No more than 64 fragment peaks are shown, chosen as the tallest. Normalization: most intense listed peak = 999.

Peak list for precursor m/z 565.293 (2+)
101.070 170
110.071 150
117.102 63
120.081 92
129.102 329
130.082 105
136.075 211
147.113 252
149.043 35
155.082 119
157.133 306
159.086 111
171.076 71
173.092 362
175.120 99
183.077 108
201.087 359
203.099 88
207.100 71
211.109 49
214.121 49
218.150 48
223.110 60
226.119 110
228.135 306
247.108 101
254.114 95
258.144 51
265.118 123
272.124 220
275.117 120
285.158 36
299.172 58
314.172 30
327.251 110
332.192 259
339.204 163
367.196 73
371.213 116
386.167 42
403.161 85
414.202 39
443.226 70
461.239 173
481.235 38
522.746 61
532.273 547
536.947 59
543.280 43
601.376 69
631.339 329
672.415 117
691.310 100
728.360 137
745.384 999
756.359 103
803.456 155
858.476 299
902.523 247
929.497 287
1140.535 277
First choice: EAAINVAEGQK (prob. 90%)
Modifications: none | Formula: C47H80N14O18 | Backbone bonds with an ion: 8 of 10 | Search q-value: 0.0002 | Measured neutral mass: 1128.571 Da | Residues whose order the peaks leave open: E1-A2, G9-Q10
Peak annotations:
101.070 170 <immonium Q>
110.071 150 <?>
117.102 63 <?>
120.081 92 <?>
129.102 329 <y1-H2O+>
130.082 105 <?>
136.075 211 <?>
147.113 252 <y1+>
149.043 35 <?>
155.082 119 <?>
157.133 306 <?>
159.086 111 <?>
171.076 71 <?>
173.092 362 <a2+>
175.120 99 <?>
183.077 108 <b2-H2O+>
201.087 359 <b2+>
203.099 88 <?>
207.100 71 <?>
211.109 49 <?>
214.121 49 <?>
218.150 48 <?>
223.110 60 <?>
226.119 110 <?>
228.135 306 <int. IN>
247.108 101 <?>
254.114 95 <b3-H2O+>
258.144 51 <y2-NH3+>
265.118 123 <?>
272.124 220 <b3+>
275.117 120 <?>
285.158 36 <int. NVA>
299.172 58 <int. AIN>
314.172 30 <?>
327.251 110 <?>
332.192 259 <y3+>
339.204 163 <?>
367.196 73 <b4-H2O+>
371.213 116 <?>
386.167 42 <int. AEGQ>
403.161 85 <?>
414.202 39 <?>
443.226 70 <y4-H2O+>
461.239 173 <y4+>
481.235 38 <b5-H2O+>
522.746 61 <?>
532.273 547 <y5+>
536.947 59 <?>
543.280 43 <?>
601.376 69 <?>
631.339 329 <y6+>
672.415 117 <?>
691.310 100 <?>
728.360 137 <y7-NH3+>
745.384 999 <y7+>
756.359 103 <?>
803.456 155 <?>
858.476 299 <y8+>
902.523 247 <?>
929.497 287 <y9+>
1140.535 277 <?>

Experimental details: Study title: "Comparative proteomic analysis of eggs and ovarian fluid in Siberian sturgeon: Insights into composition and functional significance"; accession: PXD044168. Species: Acipenser baerii. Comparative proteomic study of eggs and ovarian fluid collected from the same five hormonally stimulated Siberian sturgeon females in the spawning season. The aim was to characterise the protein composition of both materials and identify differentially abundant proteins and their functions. Proteolysis was carried out with trypsin. Acquisition instrument: Orbitrap Exploris 480.